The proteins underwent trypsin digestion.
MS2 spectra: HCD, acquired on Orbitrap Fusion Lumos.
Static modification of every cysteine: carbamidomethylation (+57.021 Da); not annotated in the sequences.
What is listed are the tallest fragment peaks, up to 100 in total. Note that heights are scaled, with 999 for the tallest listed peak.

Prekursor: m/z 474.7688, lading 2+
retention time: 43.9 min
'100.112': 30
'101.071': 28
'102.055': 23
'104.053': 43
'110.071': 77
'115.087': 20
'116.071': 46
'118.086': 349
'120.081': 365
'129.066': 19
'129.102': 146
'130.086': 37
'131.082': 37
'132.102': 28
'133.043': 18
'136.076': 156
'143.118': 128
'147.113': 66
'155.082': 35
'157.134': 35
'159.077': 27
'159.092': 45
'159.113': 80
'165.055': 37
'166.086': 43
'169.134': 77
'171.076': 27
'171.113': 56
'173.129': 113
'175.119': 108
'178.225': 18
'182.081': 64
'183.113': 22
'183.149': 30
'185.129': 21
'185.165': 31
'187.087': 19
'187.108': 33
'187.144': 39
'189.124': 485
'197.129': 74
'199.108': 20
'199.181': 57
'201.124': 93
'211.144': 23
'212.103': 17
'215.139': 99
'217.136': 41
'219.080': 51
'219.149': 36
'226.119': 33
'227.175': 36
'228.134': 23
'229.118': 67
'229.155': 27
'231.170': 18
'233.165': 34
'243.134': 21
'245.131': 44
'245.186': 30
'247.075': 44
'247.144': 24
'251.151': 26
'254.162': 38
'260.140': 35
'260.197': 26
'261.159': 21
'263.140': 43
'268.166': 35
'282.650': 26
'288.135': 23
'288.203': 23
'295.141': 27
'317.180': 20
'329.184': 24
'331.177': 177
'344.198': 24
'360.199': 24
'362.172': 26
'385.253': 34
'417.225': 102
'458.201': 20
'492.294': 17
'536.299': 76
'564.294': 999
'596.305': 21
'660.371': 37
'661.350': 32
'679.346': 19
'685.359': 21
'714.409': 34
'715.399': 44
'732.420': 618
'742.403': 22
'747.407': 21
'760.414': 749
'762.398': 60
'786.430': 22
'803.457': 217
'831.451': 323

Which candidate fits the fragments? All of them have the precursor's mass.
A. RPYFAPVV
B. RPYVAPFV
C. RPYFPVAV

C = RPYFPVAV.

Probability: 98%
Fragment assignments:
y1 118.086
immonium F 120.081
immonium Y 136.076
internal-PV-CO 169.134
y2-H2O 171.113
y2 189.124
internal-PV 197.129
internal-FP 245.131
b2 254.162
internal-PVA 268.166
b4 2+ 282.650
b5 2+ 331.177
internal-FPV 344.198
b3 417.225
a4 536.299
b4 564.294
b5 661.350
a6 732.420
b6-H2O 742.403
b6 760.414
a7 803.457
b7 831.451